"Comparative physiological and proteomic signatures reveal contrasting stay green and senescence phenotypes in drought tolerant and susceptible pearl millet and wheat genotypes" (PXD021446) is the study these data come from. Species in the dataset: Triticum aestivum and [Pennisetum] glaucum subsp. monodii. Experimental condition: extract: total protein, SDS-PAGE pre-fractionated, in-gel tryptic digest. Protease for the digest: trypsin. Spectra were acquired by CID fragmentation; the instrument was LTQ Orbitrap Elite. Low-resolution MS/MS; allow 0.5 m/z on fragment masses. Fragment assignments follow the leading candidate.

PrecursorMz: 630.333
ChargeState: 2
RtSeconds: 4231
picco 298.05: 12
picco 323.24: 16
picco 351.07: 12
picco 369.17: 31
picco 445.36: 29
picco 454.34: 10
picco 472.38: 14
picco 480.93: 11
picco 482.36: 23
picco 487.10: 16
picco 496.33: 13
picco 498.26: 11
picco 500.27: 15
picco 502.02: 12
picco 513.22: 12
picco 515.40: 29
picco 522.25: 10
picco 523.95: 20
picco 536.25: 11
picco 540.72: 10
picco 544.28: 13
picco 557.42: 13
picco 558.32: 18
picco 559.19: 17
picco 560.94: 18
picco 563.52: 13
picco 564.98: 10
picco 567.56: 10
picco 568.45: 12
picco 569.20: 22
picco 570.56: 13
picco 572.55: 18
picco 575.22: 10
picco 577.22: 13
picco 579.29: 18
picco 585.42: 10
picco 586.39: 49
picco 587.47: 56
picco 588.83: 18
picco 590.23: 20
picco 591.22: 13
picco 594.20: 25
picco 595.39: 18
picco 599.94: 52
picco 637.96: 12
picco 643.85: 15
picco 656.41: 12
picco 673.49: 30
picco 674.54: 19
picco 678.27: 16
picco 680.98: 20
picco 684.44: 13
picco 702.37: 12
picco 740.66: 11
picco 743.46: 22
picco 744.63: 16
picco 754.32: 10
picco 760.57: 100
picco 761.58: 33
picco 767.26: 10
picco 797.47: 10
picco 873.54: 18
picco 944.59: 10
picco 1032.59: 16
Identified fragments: y3 445.36 | y4 558.32 | y5 673.49 | y6 760.57 | y7 873.54 | y8 944.59 | b5 500.27 | b6 587.47 | b7 702.37 | b3-H2O 298.05 | b4-H2O 369.17 | b5-H2O 482.36 | b7-H2O 684.44 | b8-H2O 797.47 | y6 M+1 761.58
What it could be: {"EGEALSDIK[+43.0058]VR": "90%"}
PTMs: carbamylation on K9
Chemical formula: C52H90N16O20
Theoretical neutral mass: 1258.6517 Da
Backbone bonds with an ion: 6 of 10
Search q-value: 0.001
Neutral mass: 1258.651 Da